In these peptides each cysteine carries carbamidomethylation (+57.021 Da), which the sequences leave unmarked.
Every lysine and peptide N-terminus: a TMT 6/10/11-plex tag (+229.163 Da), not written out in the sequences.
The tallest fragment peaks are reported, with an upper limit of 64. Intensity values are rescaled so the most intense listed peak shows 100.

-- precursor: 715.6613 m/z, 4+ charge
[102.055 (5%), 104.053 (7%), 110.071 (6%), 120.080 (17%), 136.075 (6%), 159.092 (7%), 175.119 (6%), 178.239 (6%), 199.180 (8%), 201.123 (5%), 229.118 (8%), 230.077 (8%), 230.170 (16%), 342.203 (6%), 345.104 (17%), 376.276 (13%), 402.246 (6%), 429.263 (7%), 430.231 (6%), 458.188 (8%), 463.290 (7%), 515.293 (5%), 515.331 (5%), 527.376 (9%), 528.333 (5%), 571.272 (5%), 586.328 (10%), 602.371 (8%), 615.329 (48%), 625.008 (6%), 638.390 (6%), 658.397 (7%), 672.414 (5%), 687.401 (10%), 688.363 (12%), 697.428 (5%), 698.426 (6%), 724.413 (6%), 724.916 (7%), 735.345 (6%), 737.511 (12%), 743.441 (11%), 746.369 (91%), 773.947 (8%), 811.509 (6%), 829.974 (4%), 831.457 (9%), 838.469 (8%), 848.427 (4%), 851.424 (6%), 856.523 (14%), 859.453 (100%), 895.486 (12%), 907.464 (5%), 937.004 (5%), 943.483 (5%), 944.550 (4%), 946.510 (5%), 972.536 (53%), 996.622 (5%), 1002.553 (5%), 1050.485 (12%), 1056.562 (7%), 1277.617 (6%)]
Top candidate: TVEVPYKGDVENTILDILGGLR
ID confidence: 90%
Calculated monoisotopic mass: 2858.6159 Da
Precursor error: +0.1 ppm
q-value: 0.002
From protein: GMP reductase (GMPR, A0ABI7Z2Y3)
Protein positions: 288-309
Organism: Felis catus
Measured neutral mass: 2858.616 Da
Fragment assignments: 230.170 = tag ion, 856.523 = y8, 895.486 = b12++, 743.441 = y7, 838.469 = b11++, 773.947 = b10++, 658.397 = b4, 724.916 = b9++ M+1, 136.075 = imm. Y, 402.246 = y4, 175.119 = y1, 638.390 = b7++, 724.413 = b9++, 515.331 = y5, 937.004 = b13-H2O++, 102.055 = imm. E, 1002.553 = b14++

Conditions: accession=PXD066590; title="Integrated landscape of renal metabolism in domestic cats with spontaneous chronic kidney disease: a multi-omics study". In terms of species, the sample is from Felis catus. The sample: material: kidney medulla. Protease: trypsin. MS instrument: Orbitrap Fusion Lumos.